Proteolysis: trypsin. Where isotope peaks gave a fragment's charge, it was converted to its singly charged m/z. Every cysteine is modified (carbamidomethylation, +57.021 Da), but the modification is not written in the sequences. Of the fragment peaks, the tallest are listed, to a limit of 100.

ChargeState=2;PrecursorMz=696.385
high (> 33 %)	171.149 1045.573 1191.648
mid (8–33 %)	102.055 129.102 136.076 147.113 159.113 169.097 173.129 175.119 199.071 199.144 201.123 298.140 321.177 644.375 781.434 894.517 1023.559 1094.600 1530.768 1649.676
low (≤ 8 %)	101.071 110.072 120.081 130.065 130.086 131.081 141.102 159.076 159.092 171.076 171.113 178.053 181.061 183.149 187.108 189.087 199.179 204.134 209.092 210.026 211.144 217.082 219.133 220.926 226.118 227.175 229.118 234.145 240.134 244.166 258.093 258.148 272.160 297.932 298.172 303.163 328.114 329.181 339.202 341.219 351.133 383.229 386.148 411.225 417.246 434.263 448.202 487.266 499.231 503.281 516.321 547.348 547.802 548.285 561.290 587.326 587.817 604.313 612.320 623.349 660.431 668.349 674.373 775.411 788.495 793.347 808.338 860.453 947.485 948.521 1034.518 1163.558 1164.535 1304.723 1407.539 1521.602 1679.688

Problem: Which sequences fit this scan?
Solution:
1) SLPAEIHQVIER | confident

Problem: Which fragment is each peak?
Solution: [(175.119, "y1"), (417.246, "y3"), (644.375, "y5"), (781.434, "y6"), (894.517, "y7"), (1023.559, "y8"), (1094.600, "y9"), (547.802, "y9^2+"), (1191.648, "y10"), (1304.723, "y11"), (201.123, "b2"), (503.281, "y8-18^2+"), (587.326, "y10-18^2+"), (587.817, "y10-17^2+"), (173.129, "a2"), (298.140, "int(PAE)"), (341.219, "int(QVI)"), (411.225, "int(LPAE)"), (548.285, "int(PAEIH)"), (101.071, "imm(Q)"), (102.055, "imm(E)"), (110.072, "imm(H)")]